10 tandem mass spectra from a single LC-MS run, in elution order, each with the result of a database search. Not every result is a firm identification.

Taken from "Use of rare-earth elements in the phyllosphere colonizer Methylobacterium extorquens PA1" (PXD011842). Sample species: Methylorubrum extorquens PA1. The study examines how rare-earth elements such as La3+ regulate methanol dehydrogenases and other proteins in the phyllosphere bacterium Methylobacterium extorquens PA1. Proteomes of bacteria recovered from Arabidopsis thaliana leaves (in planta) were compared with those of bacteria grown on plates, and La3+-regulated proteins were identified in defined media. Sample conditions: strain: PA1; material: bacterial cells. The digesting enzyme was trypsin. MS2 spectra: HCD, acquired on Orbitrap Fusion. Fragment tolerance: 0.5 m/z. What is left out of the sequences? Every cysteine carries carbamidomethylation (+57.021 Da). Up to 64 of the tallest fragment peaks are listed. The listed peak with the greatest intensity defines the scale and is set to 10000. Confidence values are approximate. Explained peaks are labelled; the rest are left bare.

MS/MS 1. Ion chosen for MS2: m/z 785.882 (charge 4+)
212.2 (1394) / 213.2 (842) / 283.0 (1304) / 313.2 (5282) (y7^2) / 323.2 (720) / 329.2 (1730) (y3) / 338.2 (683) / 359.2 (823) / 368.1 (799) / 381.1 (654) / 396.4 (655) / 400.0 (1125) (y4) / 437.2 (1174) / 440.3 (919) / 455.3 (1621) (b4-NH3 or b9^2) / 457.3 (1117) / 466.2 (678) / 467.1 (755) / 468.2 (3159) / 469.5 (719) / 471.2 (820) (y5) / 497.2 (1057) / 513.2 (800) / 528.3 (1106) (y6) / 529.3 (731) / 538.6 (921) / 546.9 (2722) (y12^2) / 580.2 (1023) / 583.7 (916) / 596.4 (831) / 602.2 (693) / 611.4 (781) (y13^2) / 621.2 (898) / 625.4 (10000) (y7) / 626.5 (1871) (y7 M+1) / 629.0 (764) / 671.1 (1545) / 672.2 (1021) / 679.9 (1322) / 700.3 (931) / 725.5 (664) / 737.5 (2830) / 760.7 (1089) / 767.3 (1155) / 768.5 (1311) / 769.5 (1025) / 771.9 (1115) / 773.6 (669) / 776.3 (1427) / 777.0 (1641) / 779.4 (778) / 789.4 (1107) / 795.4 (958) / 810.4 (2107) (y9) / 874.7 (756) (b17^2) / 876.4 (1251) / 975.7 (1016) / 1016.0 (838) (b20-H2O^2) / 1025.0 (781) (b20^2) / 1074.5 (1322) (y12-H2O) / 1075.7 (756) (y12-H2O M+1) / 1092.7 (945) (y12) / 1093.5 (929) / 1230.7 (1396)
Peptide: QQSQPADPGAVDKVDPNTAEPNAGQPGAAPGR (prob. 90%)

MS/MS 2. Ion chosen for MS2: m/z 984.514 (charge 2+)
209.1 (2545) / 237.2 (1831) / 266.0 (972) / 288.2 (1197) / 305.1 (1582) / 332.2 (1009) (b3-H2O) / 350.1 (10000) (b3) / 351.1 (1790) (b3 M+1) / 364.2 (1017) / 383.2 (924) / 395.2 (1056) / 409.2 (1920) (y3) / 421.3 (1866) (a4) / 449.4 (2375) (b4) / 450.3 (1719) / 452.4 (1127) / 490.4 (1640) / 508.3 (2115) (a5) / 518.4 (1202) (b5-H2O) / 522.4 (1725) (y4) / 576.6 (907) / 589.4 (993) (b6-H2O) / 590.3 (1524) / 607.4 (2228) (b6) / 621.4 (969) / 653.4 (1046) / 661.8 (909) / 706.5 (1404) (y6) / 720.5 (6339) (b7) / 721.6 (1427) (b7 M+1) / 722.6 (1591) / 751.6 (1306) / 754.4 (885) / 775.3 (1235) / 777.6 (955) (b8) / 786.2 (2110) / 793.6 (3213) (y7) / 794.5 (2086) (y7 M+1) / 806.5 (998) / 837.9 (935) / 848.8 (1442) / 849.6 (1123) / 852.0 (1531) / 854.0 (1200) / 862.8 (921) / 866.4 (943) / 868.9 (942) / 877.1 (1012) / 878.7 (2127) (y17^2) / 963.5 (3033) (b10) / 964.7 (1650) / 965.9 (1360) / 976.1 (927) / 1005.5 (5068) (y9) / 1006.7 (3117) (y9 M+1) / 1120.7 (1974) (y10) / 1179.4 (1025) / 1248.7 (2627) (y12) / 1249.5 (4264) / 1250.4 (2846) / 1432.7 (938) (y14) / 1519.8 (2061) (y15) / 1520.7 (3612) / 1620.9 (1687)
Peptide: LVHVSALGADPDSPSLYAR (prob. 99%)

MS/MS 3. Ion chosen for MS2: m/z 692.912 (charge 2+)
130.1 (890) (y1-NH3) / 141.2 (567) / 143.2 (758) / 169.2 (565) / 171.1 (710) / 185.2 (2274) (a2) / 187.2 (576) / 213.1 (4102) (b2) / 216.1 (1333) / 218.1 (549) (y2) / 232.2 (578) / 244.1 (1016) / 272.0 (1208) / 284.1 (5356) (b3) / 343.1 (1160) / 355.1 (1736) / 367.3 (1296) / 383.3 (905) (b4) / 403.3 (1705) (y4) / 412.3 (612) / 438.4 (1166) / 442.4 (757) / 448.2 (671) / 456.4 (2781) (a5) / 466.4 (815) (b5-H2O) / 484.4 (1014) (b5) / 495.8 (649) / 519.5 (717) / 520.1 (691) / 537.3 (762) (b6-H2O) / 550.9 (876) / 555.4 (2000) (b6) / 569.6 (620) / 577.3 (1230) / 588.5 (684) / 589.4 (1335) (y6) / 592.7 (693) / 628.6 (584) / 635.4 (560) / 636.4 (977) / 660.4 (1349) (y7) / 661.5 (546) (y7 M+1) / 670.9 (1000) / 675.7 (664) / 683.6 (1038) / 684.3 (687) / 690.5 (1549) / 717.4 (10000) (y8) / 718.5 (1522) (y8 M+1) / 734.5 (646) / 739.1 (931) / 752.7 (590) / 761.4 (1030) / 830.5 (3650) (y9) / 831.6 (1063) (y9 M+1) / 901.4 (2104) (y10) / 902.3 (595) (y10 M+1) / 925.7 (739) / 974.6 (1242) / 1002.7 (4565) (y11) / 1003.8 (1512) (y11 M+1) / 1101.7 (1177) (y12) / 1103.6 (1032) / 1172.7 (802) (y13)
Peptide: VLAVTALGASVGQAK (prob. 99%)

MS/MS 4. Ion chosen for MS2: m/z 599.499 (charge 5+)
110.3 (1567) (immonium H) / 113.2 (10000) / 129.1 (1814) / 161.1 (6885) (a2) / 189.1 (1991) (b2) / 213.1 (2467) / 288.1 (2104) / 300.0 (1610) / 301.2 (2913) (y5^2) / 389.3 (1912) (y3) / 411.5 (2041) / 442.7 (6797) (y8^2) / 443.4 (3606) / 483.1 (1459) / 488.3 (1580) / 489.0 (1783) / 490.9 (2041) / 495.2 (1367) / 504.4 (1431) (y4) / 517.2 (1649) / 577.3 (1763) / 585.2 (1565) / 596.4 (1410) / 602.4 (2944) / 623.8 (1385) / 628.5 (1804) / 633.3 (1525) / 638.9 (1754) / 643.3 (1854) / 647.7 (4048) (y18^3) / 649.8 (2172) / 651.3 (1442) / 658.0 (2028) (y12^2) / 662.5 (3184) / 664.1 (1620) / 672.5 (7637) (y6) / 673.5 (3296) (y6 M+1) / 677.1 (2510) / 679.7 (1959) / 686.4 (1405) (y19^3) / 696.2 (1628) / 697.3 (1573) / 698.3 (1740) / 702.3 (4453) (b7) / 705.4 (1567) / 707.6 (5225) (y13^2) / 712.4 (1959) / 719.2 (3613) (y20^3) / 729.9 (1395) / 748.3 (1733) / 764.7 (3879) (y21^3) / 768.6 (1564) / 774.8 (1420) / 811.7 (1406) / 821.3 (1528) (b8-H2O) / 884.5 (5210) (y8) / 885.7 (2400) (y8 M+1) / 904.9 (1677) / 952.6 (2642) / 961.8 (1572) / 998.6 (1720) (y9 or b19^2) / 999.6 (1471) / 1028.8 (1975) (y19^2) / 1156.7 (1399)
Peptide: GMTGEILHVDAGYHVVGMKNPDAPDITR (prob. 99%)

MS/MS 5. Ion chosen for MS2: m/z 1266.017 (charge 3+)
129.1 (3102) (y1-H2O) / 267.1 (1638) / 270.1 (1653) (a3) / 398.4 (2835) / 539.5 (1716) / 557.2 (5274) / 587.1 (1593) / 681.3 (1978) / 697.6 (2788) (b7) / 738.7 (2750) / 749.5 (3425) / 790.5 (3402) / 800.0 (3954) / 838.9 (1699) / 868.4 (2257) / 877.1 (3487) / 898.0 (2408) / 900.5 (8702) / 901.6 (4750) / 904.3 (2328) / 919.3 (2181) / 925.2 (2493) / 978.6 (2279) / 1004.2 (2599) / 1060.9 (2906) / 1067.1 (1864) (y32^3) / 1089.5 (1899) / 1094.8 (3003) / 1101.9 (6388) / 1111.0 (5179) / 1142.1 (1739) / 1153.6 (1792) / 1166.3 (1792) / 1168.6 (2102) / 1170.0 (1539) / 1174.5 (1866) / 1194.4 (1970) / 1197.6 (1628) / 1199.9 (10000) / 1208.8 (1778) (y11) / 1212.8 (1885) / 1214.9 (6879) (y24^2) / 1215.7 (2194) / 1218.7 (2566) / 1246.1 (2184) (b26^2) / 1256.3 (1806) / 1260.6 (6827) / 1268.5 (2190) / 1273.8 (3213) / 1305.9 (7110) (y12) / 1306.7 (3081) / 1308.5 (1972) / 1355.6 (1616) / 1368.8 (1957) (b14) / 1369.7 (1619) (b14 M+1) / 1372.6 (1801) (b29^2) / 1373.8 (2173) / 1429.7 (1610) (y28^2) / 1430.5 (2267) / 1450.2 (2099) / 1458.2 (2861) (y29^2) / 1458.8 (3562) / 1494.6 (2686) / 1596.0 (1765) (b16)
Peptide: LSPGDKVIAGESVDVKPGNAAPIGSMPVGTIVHNVELK (prob. 90%)

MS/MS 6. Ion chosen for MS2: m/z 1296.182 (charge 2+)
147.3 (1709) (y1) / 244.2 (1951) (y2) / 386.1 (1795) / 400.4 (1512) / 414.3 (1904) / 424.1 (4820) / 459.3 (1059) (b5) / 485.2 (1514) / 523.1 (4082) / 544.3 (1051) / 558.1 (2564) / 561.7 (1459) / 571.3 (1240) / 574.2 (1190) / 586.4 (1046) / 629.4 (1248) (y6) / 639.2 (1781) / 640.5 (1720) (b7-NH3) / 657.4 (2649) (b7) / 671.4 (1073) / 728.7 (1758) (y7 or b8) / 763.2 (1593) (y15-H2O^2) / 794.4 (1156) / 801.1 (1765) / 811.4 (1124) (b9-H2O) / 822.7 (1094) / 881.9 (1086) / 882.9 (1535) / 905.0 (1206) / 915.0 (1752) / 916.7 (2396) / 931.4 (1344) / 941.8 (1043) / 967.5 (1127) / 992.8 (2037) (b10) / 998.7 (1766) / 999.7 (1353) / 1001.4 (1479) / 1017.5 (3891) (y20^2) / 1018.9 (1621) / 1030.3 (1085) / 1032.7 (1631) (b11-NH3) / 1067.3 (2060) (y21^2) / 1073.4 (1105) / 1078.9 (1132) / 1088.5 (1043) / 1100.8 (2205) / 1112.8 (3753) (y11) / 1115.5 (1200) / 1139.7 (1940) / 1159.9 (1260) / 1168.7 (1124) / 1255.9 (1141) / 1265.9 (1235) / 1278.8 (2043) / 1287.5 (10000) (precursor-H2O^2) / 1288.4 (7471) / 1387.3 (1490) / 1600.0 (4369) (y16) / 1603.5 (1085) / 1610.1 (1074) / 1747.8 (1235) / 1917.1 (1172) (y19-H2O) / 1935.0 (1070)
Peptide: QADGSVVATYGETTVLATVVAGKEPK (prob. 90%)

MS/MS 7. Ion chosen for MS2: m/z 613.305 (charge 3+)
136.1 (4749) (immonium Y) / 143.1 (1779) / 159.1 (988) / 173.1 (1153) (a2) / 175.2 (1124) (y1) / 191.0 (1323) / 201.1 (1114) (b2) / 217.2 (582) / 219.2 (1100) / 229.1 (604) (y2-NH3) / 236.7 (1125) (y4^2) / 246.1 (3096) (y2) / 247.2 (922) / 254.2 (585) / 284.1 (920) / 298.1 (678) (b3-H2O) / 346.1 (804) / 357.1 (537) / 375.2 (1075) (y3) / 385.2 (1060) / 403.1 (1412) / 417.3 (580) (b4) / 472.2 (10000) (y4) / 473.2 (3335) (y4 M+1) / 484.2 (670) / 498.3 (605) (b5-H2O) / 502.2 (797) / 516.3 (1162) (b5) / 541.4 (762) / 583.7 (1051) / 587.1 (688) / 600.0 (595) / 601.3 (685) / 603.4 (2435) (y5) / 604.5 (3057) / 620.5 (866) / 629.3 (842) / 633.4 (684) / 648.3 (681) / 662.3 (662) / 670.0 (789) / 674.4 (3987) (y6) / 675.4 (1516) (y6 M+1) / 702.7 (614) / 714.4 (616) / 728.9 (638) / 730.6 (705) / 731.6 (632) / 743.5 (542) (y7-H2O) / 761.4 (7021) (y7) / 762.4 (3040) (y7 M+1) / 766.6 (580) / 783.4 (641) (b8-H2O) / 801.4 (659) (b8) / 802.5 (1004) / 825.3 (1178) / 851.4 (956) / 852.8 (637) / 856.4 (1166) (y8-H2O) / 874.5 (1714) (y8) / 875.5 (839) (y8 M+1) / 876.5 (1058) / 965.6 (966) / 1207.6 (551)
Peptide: ISDTVVDAYLSAMPEAR (prob. 99%)

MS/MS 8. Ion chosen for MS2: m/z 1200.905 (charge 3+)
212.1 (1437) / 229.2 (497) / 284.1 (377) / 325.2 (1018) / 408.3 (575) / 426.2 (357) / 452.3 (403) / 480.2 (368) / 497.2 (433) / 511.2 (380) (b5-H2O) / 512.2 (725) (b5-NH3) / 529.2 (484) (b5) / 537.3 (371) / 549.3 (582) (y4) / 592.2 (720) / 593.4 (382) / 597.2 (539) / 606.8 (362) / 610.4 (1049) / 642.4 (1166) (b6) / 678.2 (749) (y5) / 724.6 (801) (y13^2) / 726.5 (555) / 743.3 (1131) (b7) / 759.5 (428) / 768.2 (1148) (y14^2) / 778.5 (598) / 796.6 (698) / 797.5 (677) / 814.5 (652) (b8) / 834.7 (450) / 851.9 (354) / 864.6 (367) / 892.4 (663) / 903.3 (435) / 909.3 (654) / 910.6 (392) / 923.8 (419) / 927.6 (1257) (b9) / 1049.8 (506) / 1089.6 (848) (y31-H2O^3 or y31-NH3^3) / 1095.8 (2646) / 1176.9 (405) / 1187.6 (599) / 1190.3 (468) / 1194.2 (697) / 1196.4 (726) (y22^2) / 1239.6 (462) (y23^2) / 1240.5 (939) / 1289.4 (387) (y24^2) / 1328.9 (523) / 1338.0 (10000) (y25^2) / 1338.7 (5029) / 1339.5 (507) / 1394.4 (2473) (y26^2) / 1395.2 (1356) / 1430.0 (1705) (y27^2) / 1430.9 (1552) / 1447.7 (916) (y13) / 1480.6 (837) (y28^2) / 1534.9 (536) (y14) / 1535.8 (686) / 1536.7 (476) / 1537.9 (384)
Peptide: MGEPNLTALPVSSYSATFTVSPEGDGSKVEWMGR (prob. 90%)

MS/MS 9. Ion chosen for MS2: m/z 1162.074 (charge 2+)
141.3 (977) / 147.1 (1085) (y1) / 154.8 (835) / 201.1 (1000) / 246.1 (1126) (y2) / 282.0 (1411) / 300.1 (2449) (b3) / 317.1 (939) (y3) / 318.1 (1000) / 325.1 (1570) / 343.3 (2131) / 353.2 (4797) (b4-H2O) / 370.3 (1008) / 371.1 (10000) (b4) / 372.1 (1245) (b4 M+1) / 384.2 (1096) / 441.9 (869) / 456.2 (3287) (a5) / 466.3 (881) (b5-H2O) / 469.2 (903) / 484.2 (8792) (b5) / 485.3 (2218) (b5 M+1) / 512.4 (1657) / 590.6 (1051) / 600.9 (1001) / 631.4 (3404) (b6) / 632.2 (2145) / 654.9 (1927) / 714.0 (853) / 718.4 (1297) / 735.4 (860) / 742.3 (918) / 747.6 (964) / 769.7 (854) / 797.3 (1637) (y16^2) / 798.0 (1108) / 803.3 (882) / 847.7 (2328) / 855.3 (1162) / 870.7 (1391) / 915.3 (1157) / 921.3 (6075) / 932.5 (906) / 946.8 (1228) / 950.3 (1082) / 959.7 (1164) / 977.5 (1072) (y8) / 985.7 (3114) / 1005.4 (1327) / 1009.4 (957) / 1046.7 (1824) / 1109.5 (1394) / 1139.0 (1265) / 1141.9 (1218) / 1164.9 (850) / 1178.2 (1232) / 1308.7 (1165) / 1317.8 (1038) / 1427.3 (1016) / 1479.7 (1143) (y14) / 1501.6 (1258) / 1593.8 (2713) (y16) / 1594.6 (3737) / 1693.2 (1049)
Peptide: [Gln->pyro-Glu]-QSTAIFVGGGDMAAGERVFEAVK (prob. 90%)

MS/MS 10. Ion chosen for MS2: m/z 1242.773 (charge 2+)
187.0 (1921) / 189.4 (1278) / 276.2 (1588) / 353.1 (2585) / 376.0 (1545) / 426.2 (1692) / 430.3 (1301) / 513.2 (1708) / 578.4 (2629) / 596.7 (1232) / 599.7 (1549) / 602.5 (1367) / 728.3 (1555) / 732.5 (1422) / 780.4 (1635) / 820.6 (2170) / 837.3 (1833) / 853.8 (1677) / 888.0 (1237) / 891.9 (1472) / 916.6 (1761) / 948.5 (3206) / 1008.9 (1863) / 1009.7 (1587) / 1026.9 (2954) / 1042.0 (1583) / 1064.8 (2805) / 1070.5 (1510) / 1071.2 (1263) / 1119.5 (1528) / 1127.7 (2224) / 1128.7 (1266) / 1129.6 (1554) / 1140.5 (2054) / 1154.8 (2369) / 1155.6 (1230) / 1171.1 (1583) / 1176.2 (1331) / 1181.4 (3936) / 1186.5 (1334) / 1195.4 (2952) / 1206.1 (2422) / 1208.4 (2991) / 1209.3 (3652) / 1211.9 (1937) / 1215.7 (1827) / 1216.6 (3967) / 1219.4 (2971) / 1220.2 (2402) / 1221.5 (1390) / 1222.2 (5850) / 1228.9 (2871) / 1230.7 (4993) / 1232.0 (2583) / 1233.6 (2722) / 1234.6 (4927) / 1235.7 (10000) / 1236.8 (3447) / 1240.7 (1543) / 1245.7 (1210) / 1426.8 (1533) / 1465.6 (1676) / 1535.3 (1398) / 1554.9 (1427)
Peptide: not identified